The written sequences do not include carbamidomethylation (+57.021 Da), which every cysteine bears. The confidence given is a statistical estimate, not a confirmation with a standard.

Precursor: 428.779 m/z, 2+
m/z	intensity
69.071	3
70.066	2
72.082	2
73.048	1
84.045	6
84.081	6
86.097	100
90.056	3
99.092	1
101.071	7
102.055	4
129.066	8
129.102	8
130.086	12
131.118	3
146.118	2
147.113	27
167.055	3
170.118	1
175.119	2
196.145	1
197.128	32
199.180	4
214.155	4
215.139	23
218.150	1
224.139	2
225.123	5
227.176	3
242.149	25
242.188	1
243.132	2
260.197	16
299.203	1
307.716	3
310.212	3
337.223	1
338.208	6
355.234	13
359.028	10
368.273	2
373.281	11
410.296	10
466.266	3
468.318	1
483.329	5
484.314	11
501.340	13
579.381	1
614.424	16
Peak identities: 147.113 (y1+ +K); 260.197 (y2+ +I); 373.281 (y3+ +I); 501.340 (y4+ +Q); 614.424 (y5+ +I); 307.716 (y5++); 243.132 (b2+ +EI); 129.102 (y1-H2O+); 130.086 (y1-NH3+); 242.188 (y2-H2O+); 483.329 (y4-H2O+); 484.314 (y4-NH3+); 299.203 (y5-NH3++); 225.123 (b2-H2O+); 338.208 (b3-H2O+); 466.266 (b4-H2O+); 102.055 (a1+); 215.139 (a2+); 199.180 (II-CO internal); 214.155 (IQ-CO internal); 227.176 (II internal); 242.149 (IQ internal); 355.234 (IIQ internal); 468.318 (IIQI internal); 84.045 (immonium E-H2O); 84.081 (immonium K-NH3); 86.097 (immonium L/I); 101.071 (immonium Q)
Top hit: EIIQIIK, 0.99
Mods: none
Observed mass: 855.543 Da
Order not shown by the fragments: E1-I2

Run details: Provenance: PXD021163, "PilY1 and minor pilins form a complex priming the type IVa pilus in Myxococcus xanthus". Sampled organism(s): Myxococcus xanthus DK 1622. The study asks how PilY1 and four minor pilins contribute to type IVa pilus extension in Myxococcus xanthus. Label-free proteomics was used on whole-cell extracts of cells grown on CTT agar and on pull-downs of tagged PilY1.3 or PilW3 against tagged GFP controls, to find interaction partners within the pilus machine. Sample conditions: strain: DK1622 derivative. The proteins were cleaved with trypsin. The mass spectrometer was Q Exactive.